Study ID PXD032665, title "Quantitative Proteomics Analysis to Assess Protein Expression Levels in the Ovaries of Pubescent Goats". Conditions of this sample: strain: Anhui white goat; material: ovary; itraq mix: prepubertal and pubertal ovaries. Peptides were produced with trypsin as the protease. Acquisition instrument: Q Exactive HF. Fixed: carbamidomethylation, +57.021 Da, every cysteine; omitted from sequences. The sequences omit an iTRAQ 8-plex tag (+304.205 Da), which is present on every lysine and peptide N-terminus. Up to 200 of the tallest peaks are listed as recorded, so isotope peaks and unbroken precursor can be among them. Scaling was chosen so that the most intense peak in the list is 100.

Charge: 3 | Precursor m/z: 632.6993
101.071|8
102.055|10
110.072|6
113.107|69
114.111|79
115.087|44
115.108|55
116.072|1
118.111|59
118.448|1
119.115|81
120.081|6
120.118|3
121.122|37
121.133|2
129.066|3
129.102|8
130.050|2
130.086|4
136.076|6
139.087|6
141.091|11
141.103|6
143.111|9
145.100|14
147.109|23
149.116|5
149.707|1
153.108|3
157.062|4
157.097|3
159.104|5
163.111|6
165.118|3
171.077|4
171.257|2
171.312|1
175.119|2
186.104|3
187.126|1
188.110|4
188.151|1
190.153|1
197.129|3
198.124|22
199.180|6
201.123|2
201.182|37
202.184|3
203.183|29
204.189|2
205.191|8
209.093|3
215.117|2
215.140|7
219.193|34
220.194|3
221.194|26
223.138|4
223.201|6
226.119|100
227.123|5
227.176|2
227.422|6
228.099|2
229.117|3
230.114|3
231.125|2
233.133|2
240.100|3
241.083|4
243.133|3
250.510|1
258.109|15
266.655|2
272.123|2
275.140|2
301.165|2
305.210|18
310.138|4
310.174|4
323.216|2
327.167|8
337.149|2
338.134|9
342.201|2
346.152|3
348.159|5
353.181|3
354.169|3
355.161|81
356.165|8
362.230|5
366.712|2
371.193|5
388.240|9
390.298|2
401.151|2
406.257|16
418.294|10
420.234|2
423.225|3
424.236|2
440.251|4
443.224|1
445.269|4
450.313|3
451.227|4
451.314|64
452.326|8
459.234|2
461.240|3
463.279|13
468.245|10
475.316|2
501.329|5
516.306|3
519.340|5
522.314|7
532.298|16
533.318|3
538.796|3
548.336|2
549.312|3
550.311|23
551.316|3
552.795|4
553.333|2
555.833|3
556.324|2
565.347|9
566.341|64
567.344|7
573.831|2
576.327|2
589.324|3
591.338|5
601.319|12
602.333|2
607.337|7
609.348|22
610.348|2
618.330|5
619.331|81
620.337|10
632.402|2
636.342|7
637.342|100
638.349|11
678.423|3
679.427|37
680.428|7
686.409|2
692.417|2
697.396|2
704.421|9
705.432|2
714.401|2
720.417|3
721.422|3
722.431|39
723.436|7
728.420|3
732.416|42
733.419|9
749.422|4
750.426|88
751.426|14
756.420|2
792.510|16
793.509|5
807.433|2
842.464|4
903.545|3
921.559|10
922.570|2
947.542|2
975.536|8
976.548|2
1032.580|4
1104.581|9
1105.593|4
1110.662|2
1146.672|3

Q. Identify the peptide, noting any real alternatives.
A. TGSSIPQELLDK (0.99)

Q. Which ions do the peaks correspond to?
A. imm(Q) = 101.071 | imm(E) = 102.055 | tag reporter = 113.107 | tag reporter = 114.111 | tag reporter = 115.108 | tag reporter = 118.111 | tag reporter = 119.115 | tag reporter = 120.118 | tag reporter = 121.122 | int(PQ-CO) = 198.124 | int(LL-CO) = 199.180 | int(SI) = 201.123 | int(PQ) = 226.119 | int(PQ) isotope = 227.123 | int(LL) = 227.176 | int(LD) = 229.117 | int(QE-CO) = 230.114 | int(EL) = 243.133 | int(QE) = 258.109 | intact tag = 305.210 | int(PQE-H2O) = 337.149 | int(LLD) = 342.201 | int(QEL-H2O) = 353.181 | int(PQE) = 355.161 | int(PQE) isotope = 356.165 | int(QEL) = 371.193 | b1 = 406.257 | b2-H2O = 445.269 | y1 = 451.314 | b2 = 463.279 | int(IPQE) = 468.245 | y6-H2O^2+ = 516.306 | a3 = 522.314 | b3-H2O = 532.298 | y2-H2O = 548.336 | y2-NH3 = 549.312 | b3 = 550.311 | b3 isotope = 551.316 | y2 = 566.341 | y2 isotope = 567.344 | y7^2+ = 573.831 | a4 = 609.348 | a4 isotope = 610.348 | b4-H2O = 619.331 | b4-H2O isotope = 620.337 | b4 = 637.342 | b4 isotope = 638.349 | y3 = 679.427 | y3 isotope = 680.428 | a5 = 722.431 | a5 isotope = 723.436 | b5-H2O = 732.416 | b5-H2O isotope = 733.419 | b5 = 750.426 | b5 isotope = 751.426 | y4 = 792.510 | y4 isotope = 793.509 | y5-H2O = 903.545 | y5 = 921.559 | y5 isotope = 922.570 | a7 = 947.542 | b7 = 975.536 | b7 isotope = 976.548 | y6-NH3 = 1032.580 | b8 = 1104.581 | b8 isotope = 1105.593 | y7 = 1146.672

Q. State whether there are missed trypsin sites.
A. None.

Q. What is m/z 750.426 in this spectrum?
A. Ion: b5. m/z: 750.426. Corresponds to the first 5 residues (TGSSI), charge 1+.